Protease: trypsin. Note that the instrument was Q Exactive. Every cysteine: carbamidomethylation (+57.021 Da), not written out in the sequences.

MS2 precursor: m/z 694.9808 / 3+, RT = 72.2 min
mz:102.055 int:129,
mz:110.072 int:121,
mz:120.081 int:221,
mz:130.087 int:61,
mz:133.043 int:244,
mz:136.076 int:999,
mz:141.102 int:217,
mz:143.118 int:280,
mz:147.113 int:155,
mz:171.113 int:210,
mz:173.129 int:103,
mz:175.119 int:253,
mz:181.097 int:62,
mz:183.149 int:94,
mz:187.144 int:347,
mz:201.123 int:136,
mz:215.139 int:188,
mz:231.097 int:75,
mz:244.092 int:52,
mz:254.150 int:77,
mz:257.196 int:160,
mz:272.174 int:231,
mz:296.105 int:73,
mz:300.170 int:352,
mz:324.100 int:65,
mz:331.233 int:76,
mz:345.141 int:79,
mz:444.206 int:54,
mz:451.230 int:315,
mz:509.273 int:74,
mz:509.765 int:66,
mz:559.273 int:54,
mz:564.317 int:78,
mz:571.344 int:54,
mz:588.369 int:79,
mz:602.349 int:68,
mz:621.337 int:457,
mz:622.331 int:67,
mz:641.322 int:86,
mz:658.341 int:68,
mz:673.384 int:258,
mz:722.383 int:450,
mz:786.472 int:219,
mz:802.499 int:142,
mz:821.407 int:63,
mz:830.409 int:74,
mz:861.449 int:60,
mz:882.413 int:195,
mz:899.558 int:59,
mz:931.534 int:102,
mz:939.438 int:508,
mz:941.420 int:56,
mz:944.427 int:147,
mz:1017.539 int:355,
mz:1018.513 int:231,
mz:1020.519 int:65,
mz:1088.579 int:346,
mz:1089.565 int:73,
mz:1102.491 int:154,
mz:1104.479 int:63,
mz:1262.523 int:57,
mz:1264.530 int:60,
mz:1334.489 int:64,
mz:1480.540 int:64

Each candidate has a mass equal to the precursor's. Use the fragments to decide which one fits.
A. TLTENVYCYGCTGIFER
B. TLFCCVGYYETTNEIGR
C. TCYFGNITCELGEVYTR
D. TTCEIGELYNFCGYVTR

Select A (TLTENVYCYGCTGIFER). b and y ions with a match: 13 for A, 2 for B, 1 for C and 1 for D.

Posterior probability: 0.99
Annotated peaks: y1 (175.12); y3 (451.23); y4 (564.32); y5 (621.34); y6 (722.38); y7 (882.41); y8 (939.44); y9 (1102.49); y10 (1262.52); b2 (215.14); b5 (559.27); b6 (658.34); b7 (821.41); b6-NH3 (641.32); a2 (187.14); internal TE (231.10); internal EN (244.09); internal YC-CO (296.11); internal YC (324.10); internal TEN (345.14); internal TENV (444.21); imm(E) (102.06); imm(F) (120.08); imm(C(cam)) (133.04); imm(Y) (136.08)
Further peaks fit a co-eluting peptide: AVETSLLAAAELAK (2+, m/z 693.89): y1 (147.11); b2 (171.11); y3 (331.23); y6 (602.35); y7 (673.38); y8 (786.47); y9 (899.56)